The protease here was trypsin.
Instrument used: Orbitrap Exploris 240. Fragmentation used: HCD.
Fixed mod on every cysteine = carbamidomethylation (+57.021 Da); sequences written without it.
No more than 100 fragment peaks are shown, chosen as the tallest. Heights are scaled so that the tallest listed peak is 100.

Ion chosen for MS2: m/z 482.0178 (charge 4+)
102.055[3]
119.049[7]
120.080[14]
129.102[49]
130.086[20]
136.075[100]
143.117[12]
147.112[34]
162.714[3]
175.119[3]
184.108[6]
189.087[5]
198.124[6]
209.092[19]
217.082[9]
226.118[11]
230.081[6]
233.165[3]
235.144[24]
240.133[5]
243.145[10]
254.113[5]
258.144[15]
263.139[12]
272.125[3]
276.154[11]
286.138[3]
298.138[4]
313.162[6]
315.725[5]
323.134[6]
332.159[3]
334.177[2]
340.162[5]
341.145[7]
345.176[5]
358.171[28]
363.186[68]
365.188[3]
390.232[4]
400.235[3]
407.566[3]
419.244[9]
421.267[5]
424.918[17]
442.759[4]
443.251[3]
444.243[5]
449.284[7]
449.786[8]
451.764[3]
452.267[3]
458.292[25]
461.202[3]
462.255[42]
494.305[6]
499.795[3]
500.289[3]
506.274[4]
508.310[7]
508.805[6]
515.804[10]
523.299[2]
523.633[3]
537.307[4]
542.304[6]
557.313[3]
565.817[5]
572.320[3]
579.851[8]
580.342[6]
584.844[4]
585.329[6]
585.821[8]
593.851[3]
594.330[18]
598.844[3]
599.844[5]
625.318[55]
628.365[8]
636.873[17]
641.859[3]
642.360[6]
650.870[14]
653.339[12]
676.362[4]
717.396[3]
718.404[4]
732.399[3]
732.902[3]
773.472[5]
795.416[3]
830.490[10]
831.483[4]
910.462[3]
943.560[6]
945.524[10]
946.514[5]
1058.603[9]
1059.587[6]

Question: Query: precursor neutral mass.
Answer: The value is 1924.042 Da, the product of (m/z − 1.00728) and 4.

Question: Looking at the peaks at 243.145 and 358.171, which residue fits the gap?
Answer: Gap 115.026: aspartate (D), residue mass 115.027.

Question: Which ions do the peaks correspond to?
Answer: immonium E 102.055, immonium F 120.080, y1-H2O 129.102, y1-NH3 130.086, immonium Y 136.075, y1 147.112, SE-CO internal 189.087, SE internal 217.082, b2-NH3 226.118, YV-CO internal 235.144, b2 243.145, y2-H2O 258.144, YV internal 263.139, y2 276.154, LDG internal 286.138, y5++ 313.162, GIY internal 334.177, b3-H2O 340.162, b3-NH3 341.145, y3-H2O 345.176, b3 358.171, y3 363.186, b7-H2O++ 442.759, b7-NH3++ 443.251, y4-H2O 444.243, b7++ 451.764, y4 462.255, b8-NH3++ 499.795, b8++ 508.310, y13+++ 523.299, y13+++ 13C 523.633, b9++ 565.817, b10-H2O++ 585.329, b10-NH3++ 585.821, b10++ 594.330, y5 625.318, b11-H2O++ 641.859, b11-NH3++ 642.360, b11++ 650.870, b12++ 732.399, b12++ 13C 732.902, y7 795.416

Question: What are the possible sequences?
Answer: NKDIRKFLDGIYVSEK
Confidence in the match: 0.99
Next best: none

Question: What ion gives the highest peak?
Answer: Peak m/z 136.075 -> immonium Y: the immonium ion of tyrosine.

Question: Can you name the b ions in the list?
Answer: b2, b3, b7, b8, b9, b10, b11 and b12.